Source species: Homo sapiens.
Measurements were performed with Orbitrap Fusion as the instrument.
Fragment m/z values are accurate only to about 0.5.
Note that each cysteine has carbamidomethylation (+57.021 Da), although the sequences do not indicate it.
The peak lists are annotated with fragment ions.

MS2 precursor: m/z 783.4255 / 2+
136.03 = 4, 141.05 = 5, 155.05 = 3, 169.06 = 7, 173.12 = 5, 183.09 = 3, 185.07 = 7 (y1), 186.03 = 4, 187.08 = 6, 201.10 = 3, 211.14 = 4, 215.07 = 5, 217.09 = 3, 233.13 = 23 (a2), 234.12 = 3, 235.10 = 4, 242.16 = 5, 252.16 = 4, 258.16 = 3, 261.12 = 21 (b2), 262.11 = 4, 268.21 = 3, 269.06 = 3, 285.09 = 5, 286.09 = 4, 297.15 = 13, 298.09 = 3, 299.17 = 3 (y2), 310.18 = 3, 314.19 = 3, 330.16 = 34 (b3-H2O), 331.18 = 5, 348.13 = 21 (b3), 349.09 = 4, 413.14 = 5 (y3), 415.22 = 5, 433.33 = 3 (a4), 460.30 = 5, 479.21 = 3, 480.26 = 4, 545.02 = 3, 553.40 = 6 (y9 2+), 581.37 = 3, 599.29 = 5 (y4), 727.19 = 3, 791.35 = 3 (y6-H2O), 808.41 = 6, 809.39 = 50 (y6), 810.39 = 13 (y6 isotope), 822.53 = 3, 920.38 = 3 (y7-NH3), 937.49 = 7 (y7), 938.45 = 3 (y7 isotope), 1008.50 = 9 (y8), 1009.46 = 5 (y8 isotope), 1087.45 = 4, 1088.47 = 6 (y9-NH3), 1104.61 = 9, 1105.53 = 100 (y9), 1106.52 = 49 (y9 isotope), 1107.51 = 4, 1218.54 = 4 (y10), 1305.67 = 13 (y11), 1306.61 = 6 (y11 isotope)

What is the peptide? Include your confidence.
LFSLPAQPLWNNR[+10.0083] (confidence 99%)

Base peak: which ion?
Peak at m/z 1105.53, assigned y9: the last 9 residues (PAQPLWNNR), charge 1+.

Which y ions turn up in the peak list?
y1, y2, y3, y4, y6, y7, y8, y9, y10 and y11.